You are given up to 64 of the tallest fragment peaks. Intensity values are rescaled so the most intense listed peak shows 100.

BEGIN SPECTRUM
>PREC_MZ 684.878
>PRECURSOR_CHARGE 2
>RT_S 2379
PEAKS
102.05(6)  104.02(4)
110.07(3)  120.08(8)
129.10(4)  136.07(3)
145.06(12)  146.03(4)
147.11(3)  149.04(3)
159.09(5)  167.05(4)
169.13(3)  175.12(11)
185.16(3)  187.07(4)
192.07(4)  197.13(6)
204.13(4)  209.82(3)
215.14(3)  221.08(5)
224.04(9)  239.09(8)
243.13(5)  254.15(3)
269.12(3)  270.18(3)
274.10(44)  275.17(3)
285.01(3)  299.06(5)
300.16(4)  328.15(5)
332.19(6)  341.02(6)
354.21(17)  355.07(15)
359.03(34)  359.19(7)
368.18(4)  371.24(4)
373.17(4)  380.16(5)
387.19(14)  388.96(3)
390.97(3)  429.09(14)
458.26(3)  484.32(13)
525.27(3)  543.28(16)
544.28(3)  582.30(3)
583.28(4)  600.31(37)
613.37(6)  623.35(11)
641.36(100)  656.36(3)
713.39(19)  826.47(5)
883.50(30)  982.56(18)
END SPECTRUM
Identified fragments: E immonium at 102.05, y1-H2O+ at 129.10, b2+ at 145.06, y1+ at 147.11, internal-GE at 187.07, y2+ at 204.13, internal-EI-CO at 215.14, internal-EI at 243.13, internal-GPN at 269.12, internal-IVG at 270.18, b3+ at 274.10, y3+ at 275.17, internal-GEI at 300.16, y4+ at 332.19, a4+ at 359.19, b4+ at 387.19, b6-H2O+ at 525.27, y7-NH3+ at 583.28, y7+ at 600.31, y14++ at 641.36, b7+ at 656.36, y8+ at 713.39, b9+ at 826.47, y10+ at 883.50, y11+ at 982.56
Proposed sequence: SGEIVGLLGPNGAGK
Posterior probability: 0.99
Mods: none
Molecular formula: C59H101N17O20
Calculated monoisotopic mass: 1367.7409 Da
Bonds covered: 12 of 14
Precursor neutral mass: 1367.741 Da
Stretches of unproven order: G6-L7, P10-N11

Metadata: The proteins had been digested by trypsin. The experiment used Q Exactive HF as its mass spectrometer.